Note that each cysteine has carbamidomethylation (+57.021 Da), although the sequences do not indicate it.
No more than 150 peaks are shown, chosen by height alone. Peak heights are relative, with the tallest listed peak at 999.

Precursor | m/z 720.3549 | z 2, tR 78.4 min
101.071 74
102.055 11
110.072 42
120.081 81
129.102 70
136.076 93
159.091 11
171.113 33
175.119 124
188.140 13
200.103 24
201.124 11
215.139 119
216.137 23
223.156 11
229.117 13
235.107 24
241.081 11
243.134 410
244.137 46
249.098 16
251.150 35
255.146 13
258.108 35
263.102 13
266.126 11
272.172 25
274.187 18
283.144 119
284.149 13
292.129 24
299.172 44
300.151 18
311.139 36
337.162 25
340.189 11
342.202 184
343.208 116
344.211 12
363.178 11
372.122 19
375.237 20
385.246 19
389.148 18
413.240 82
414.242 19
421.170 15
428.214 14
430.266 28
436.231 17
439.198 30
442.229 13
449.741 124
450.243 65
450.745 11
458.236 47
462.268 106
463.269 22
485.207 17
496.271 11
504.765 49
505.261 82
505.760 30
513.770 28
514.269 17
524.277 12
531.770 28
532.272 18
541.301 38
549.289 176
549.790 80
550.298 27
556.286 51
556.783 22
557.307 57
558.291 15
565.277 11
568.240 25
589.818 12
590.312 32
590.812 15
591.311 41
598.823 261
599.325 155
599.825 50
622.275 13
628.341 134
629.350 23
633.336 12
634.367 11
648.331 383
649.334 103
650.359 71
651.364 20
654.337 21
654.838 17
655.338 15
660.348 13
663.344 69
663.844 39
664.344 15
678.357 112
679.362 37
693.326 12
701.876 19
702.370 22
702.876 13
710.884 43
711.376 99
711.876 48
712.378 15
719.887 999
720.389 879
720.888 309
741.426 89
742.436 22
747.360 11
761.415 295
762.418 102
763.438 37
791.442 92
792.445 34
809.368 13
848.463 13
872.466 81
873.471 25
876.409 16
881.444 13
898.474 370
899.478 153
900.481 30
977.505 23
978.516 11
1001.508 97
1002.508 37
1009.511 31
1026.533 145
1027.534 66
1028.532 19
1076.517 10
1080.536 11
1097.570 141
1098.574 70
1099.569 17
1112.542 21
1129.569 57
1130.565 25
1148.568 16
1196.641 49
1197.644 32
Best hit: FYQEMLAVDAPR
How sure: almost certain
Molecular formula: C65H98N16O19S
Backbone bonds with an ion: 9 of 11
Organism: Mus musculus
Precursor neutral mass: 1438.695 Da
Order taken from the database: F1-Y2, D9-A10
Assignments:
immonium Q 101.071
immonium E 102.055
immonium F 120.081
immonium Y 136.076
y(1) 175.119
y(2)-NH3 255.146
y(2) 272.172
a(2) 283.144
a(2) 13C 284.149
b(2) 311.139
QEM internal 389.148
YQE internal 421.170
b(3) 439.198
y(4) 458.236
y(10)-H2O(2+) 556.286
y(10)-H2O(2+) 13C 556.783
y(5) 557.307
b(4) 568.240
y(6) 628.341
y(6) 13C 629.350
y(7) 741.426
y(8) 872.466
y(8) 13C 873.471
y(9) 1001.508
y(9) 13C 1002.508
y(10)-NH3 1112.542
y(10) 1129.569
y(10) 13C 1130.565
Another precursor seems to contribute: DFTSLENTVEER, charge 2, m/z 720.33; its peaks: b(2) 263.102, y(4) 532.272, y(6) 747.360, y(7) 876.409, y(9) 1076.517

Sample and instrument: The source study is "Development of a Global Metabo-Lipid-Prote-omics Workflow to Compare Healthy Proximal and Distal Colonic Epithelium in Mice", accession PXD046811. The analysed material came from Mus musculus. Conditions of this sample: genotype: wild type; health: healthy. The peptides come from proteins digested with trypsin. For these measurements the instrument was Q Exactive HF-X and fragmentation was done by HCD.